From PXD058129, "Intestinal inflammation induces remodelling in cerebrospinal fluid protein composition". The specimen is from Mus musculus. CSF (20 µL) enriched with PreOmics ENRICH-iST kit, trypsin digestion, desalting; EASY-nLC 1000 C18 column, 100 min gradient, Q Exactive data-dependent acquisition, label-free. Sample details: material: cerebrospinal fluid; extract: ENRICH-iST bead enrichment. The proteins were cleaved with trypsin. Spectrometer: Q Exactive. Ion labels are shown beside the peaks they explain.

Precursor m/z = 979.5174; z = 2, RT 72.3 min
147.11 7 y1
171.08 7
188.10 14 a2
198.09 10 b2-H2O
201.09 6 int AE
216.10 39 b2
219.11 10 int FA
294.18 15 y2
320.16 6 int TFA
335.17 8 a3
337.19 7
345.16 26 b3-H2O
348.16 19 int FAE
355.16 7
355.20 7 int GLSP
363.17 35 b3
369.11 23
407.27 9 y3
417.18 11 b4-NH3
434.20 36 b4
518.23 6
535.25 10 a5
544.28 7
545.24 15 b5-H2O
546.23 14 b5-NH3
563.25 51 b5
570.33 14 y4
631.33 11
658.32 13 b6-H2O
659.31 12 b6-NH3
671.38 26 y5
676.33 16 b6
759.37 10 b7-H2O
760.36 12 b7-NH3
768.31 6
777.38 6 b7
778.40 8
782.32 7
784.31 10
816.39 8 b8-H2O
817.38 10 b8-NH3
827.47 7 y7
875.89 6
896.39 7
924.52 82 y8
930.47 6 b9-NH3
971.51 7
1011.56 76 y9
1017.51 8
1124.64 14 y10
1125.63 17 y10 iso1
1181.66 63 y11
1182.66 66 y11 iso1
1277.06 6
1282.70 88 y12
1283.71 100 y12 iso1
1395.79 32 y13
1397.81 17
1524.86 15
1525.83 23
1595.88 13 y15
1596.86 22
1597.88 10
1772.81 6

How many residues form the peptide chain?
18 residues long.

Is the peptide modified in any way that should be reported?
No.

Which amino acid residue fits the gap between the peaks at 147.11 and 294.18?
The separation is 147.07, consistent with phenylalanine (F) at residue mass 147.07.

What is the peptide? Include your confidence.
NTFAEITGLSPGVTYLFK
Certainty: 0.99

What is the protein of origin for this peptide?
Fibronectin (Fn1, P11276), residues 958 to 975.

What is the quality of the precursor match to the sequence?
A theoretical m/z of 979.5171 puts the error at +0.3 ppm.

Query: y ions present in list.
y1, y2, y3, y4, y5, y7, y8, y9, y10, y11, y12, y13 and y15.

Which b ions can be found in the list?
b2, b3, b4, b5, b6 and b7.